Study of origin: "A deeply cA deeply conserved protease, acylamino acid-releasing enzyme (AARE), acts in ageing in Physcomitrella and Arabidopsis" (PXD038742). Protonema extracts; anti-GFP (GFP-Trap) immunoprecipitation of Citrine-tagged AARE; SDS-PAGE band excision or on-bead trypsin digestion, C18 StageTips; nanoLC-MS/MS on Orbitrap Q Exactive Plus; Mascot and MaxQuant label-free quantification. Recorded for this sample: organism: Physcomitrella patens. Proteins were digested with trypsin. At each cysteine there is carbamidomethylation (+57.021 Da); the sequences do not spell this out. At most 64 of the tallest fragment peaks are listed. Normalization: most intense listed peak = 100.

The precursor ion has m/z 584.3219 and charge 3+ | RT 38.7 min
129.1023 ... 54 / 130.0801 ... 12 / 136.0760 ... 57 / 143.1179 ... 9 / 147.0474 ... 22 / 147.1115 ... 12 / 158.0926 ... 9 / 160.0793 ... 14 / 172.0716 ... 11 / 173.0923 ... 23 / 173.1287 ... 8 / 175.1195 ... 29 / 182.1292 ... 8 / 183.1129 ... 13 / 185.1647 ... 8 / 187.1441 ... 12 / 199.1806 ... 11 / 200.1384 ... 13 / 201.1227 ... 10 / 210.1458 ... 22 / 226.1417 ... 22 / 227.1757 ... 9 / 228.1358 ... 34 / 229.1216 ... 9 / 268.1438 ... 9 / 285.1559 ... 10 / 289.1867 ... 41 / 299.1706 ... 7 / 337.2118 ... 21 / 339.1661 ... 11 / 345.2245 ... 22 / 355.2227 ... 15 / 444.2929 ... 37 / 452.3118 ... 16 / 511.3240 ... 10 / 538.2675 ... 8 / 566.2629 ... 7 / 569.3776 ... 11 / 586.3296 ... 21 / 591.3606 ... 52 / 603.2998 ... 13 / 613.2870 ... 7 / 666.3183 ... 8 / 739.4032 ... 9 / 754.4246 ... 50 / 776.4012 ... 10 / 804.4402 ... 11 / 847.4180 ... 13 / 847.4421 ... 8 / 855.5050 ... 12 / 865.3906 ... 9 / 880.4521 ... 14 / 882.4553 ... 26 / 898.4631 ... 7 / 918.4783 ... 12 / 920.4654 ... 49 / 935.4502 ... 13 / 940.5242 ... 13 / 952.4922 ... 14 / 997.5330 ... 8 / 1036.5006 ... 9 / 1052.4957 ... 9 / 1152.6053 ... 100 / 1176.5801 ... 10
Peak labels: 175.1195 y1 +R, 345.2245 y3 +VA, 444.2929 y4 +V, 591.3606 y5 +F, 754.4246 y6 +Y, 940.5242 y8 +SV, 1152.6053 y10 +PD, 173.0923 b2 +TA, 898.4631 b9, 997.5330 b10 +V, 158.0926 y1-NH3, 880.4521 b9-H2O, 299.1706 AIN internal, 136.0760 imm(Y)
Best candidate: TAINAKPDSVYFVVAR
Confidence in the match: 99%
Molecular formula: C80H127N21O23 | Theoretical neutral mass: 1749.9414 Da | Error: +1.4 ppm | Explained intensity: 37% | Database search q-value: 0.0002 | Protein match: Rubredoxin-like domain-containing protein (LOC112287366, A0A2K1JZ67)